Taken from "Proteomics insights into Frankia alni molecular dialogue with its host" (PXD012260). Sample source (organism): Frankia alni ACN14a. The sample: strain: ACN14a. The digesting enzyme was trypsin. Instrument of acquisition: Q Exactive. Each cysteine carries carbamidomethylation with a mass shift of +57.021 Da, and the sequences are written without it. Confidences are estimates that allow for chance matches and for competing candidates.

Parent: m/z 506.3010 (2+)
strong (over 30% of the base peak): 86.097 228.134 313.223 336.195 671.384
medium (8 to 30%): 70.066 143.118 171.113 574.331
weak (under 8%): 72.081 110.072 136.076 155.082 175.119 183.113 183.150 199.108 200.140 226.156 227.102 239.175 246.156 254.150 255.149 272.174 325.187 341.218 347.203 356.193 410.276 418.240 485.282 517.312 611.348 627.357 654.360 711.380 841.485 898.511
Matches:
- LGGLPGVATAR (almost certain, 99%)
Modifications: none
Formula: C44H78N14O13
Precursor mass error: +0.2 ppm
Share of listed intensity explained: 92%
Protein match: CHAD domain-containing protein (FRAAL0601, Q0RT28)
Residues: 23-33
Taxon: Frankia alni
Precursor neutral mass: 1010.587 Da
Order not shown by the fragments: none
Fragment annotation:
70.066 immonium P
72.081 immonium V
86.097 immonium L/I
143.118 a2
155.082 int(PG)
171.113 b2
175.119 y1
200.140 a3
228.134 b3
246.156 y2
254.150 int(PGV)
313.223 a4
325.187 int(GGLP)
336.195 y7^2
341.218 b4
347.203 y3
418.240 y4
517.312 y5
574.331 y6
654.360 y7-17
671.384 y7
841.485 y9
898.511 y10